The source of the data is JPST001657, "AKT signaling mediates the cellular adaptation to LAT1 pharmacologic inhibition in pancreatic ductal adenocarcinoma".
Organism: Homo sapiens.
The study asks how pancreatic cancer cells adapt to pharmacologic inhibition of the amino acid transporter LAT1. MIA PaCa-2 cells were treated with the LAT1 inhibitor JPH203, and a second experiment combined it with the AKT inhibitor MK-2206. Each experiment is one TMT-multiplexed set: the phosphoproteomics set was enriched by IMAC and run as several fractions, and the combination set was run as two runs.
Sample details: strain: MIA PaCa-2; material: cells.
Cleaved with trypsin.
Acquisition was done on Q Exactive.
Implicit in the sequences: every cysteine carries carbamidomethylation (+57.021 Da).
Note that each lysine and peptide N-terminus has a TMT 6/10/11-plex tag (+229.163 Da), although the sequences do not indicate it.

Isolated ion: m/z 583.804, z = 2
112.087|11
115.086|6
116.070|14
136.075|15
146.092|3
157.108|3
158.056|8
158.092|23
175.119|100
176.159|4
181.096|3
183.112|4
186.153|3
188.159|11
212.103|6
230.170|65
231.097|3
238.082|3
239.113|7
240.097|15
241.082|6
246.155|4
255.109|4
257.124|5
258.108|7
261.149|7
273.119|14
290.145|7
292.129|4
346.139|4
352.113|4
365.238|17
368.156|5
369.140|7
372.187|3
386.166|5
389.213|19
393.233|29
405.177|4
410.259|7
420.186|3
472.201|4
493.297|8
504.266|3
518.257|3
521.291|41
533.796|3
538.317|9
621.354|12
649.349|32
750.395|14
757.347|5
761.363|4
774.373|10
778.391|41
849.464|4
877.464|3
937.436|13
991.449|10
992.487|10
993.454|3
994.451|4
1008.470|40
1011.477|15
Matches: {"YQQEVDR": "confident, 99%"}
Formula: C47[13C]4H80N13[15N]O17 | Intensity explained: 70% | Bond coverage: 6 of 6 | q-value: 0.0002 | Precursor neutral mass: 1165.593 Da | Order not shown by the fragments: none
Labelled peaks: immonium R-NH3 (112.087), immonium Y (136.075), y1-H2O (157.108), y1-NH3 (158.092), y1 (175.119), tag ion (230.170), int QE-H2O (240.097), int QQ (257.124), int QE (258.108), y2-NH3 (273.119), y2 (290.145), a1 (365.238), int QQE-H2O (368.156), y3-NH3 (372.187), int QQE (386.166), y3 (389.213), b1 (393.233), int QEVD (472.201), a2 (493.297), b2-NH3 (504.266), y4 (518.257), b2 (521.291), a3 (621.354), b3 (649.349), a4 (750.395), y6-NH3 (757.347), b4-NH3 (761.363), y6 (774.373), b4 (778.391), a5 (849.464), b5 (877.464), b6 (992.487)